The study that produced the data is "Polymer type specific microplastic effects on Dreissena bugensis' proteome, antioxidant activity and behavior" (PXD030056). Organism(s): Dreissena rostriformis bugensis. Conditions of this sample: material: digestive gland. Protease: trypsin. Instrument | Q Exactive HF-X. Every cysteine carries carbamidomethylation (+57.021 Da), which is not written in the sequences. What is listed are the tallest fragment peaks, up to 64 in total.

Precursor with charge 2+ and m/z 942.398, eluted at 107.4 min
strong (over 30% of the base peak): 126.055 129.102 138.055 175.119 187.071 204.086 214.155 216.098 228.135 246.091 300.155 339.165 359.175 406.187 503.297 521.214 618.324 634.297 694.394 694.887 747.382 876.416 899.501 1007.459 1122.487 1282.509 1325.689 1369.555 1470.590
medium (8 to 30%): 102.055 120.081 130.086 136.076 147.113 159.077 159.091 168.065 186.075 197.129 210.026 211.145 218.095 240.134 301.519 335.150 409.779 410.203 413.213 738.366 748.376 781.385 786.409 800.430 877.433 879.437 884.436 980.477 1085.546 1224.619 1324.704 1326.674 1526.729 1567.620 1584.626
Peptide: DAINTSCDMELLDACR
Confidence: very high
Modified residues: only the fixed ones
Calculated monoisotopic mass: 1882.7859 Da
Intensity explained: 42%
Bond coverage: 13 of 15
From protein: Unconventional myosin-VI (DPMN_128365, A0A9D4JXB7)
Protein positions: 1072-1087
Precursor neutral mass: 1882.781 Da
Order not fixed by the main ion series: D1-A2, S6-C7
Fragment ions: {"102.055": "immonium E", "159.077": "a2", "175.119": "y1", "187.071": "b2", "216.098": "int NT", "228.135": "int IN", "300.155": "b3", "335.150": "y2", "406.187": "y3", "521.214": "y4", "634.297": "y5", "747.382": "y6", "876.416": "y7", "1007.459": "y8", "1122.487": "y9", "1369.555": "y11", "1470.590": "y12", "1567.620": "y13-NH3"}